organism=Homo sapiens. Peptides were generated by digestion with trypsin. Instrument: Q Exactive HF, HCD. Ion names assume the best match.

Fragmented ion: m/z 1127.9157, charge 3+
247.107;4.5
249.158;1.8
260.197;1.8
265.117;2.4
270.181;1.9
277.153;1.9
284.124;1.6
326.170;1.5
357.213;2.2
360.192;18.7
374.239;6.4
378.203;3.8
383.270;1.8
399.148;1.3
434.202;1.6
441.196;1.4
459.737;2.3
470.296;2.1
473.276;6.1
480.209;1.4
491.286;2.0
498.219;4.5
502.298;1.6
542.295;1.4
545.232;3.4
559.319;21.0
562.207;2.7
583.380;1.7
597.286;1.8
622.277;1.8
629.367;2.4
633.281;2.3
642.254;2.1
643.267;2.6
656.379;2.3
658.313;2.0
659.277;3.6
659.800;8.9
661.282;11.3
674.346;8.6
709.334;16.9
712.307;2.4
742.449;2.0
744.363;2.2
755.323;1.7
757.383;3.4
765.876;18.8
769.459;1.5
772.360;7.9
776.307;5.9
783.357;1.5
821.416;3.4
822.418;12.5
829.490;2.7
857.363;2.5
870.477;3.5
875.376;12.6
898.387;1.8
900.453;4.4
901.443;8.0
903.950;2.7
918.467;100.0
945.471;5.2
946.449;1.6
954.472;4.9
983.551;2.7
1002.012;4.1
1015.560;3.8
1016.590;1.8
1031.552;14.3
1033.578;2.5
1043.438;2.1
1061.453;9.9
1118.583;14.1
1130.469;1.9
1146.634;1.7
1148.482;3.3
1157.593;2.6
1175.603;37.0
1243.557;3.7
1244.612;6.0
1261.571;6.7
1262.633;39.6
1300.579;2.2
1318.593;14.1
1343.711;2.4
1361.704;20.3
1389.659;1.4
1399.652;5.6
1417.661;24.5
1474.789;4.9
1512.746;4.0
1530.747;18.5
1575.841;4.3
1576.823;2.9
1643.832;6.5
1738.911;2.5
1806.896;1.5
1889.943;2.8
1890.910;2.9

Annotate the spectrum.
- internal YT-H2O, 247.107
- internal LY-CO, 249.158
- y2+, 260.197
- internal YT, 265.117
- internal LGV, 270.181
- internal LY, 277.153
- internal GPE, 284.124
- internal PEV, 326.170
- y3-NH3+, 357.213
- internal LYT-H2O, 360.192
- y3+, 374.239
- internal LYT, 378.203
- internal DGPE, 399.148
- internal PEVD, 441.196
- y8++, 459.737
- internal ILYT, 491.286
- y4+, 502.298
- y5-NH3+, 542.295
- internal PFDGQ, 545.232
- y5+, 559.319
- b6-H2O+, 643.267
- internal PFDGQN, 659.277
- b6+, 661.282
- y6+, 674.346
- b7+, 776.307
- y7+, 821.416
- b8-H2O+, 857.363
- b8+, 875.376
- y8-H2O+, 900.453
- y8-NH3+, 901.443
- y8+, 918.467
- y9+, 1031.552
- b9-H2O+, 1043.438
- b9+, 1061.453
- y10+, 1118.583
- b10-H2O+, 1130.469
- b10+, 1148.482
- y11-H2O+, 1157.593
- y11+, 1175.603
- b11-H2O+, 1243.557
- b11+, 1261.571
- y12+, 1262.633
- b12-H2O+, 1300.579
- b12+, 1318.593
- y13+, 1361.704
- a13+, 1389.659
- b13-H2O+, 1399.652
- b13+, 1417.661
- y14+, 1474.789
- b14-H2O+, 1512.746
- b14+, 1530.747
- y15+, 1575.841
- b15+, 1643.832
- y16+, 1738.911
- b16+, 1806.896
- b17-H2O+, 1889.943

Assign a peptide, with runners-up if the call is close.
YDGPEVDVWSLGVILYTLVSGSLPFDGQNLK (99%)

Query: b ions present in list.
b6, b7, b8, b9, b10, b11, b12, b13, b14, b15 and b16.

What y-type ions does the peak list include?
y2, y3, y4, y5, y6, y7, y8, y9, y10, y11, y12, y13, y14, y15 and y16.

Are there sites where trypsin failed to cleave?
Missed sites: 0.